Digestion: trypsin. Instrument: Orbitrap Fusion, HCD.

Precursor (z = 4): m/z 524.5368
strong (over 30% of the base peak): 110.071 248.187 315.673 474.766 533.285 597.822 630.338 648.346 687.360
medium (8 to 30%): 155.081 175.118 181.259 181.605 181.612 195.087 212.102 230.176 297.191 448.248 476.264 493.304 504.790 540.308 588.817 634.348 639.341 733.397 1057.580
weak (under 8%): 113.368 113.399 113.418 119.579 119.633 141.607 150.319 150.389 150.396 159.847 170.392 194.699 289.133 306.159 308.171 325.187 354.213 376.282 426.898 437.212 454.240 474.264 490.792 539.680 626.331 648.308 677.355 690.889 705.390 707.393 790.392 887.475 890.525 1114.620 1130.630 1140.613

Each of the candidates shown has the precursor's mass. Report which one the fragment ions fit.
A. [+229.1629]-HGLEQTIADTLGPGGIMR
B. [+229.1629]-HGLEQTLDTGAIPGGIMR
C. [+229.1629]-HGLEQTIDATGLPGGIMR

[+229.1629]-HGLEQTIADTLGPGGIMR, candidate A. Matched b and y ions by option: 13 for A, 9 for B and 11 for C.

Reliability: confident, 99%
Identified fragments: 110.071 (immonium H); 155.081 (internal-GP); 175.118 (y1); 212.102 (internal-GPG); 289.133 (y2-NH3); 306.159 (y2); 315.673 (y6++); 325.187 (internal-LGPG); 448.248 (b6++); 476.264 (y4); 504.790 (b7++); 533.285 (y5); 540.308 (b8++); 588.817 (b9-H2O++); 597.822 (b9++); 630.338 (y6); 639.341 (b10-H2O++); 648.346 (b10++); 687.360 (y7); 733.397 (b12++)